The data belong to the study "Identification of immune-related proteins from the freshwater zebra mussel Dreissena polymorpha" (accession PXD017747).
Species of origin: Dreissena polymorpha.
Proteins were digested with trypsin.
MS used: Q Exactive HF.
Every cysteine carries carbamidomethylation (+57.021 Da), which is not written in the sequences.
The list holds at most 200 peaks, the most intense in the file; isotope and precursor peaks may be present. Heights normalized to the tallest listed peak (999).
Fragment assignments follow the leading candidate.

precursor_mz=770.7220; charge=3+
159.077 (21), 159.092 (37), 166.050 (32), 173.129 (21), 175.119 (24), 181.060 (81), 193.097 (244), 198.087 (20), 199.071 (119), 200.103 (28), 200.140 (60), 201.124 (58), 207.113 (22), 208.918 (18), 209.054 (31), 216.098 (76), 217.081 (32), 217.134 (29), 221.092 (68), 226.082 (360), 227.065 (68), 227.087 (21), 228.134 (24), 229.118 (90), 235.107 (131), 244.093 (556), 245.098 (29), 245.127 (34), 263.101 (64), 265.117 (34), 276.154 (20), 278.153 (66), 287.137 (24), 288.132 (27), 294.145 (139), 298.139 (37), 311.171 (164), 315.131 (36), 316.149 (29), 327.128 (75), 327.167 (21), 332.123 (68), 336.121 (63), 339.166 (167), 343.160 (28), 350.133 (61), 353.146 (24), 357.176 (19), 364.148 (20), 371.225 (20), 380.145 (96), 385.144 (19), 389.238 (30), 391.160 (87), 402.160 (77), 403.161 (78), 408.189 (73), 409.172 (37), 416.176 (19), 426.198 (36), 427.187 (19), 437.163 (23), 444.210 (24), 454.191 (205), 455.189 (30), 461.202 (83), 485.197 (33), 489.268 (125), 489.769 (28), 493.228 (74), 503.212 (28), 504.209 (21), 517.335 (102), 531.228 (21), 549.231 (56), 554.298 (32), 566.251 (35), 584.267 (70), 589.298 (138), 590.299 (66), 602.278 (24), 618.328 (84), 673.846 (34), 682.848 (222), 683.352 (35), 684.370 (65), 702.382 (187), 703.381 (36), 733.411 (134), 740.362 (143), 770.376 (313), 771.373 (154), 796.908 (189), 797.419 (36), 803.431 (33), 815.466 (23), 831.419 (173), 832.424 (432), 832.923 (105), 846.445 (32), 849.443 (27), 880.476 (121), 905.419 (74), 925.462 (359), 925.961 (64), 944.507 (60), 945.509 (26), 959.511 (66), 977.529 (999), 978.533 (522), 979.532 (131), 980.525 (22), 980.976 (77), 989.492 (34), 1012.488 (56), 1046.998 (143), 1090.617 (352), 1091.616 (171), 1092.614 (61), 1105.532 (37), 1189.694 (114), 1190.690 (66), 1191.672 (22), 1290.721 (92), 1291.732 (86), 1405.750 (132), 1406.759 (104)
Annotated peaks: 276.154 y_2 +EK, 389.238 y_3 +L, 517.335 y_4 +K, 733.411 y_6 +SE, 880.476 y_7 +F, 977.529 y_8 +P, 489.268 y_8++, 1090.617 y_9 +L, 1189.694 y_10 +V, 1290.721 y_11 +T, 1405.750 y_12 +D, 846.445 y_15++ +SAQ, 244.093 b_2 +EN, 357.176 b_3 +I, 371.225 y_3-H2O, 959.511 y_8-H2O, 226.082 b_2-H2O, 227.065 b_2-NH3, 339.166 b_3-H2O, 454.191 b_4-H2O, 216.098 a_2, 298.139 int DTV-H2O, 315.131 int AQD, 316.149 int DTV, 332.123 int DFS-H2O, 343.160 int NID, 350.133 int DFS, 364.148 int FSE, 402.160 int SAQD, 416.176 int AQDT, 444.210 int QDTV, 461.202 int PFSE, 589.298 int PFSEK, 702.382 int PFSEKL, 227.087 b_2-H2O M+1, 245.098 b_2 M+1, 489.769 y_8++ M+1, 590.299 int PFSEK M+1, 703.381 int PFSEKL M+1, 978.533 y_8 M+1, 979.532 y_8 M+2, 1091.616 y_9 M+1, 1092.614 y_9 M+2, 1190.690 y_10 M+1, 1291.732 y_11 M+1, 1406.759 y_12 M+1
Proposed peptide: ENIDFSAQDTVLPFSEKLEK, probability 99%
PTMs: none
Elemental formula: C103H160N24O36
Monoisotopic mass: 2309.1427 Da
Cleavages seen: 13 of 19
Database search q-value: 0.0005
Protein: Uncharacterized protein (DPMN_108189, A0A9D4QKP6)
Location: 950-969
Order not shown by the fragments: E1-N2, D4-F5, S6-Q8, S15-E16, E19-K20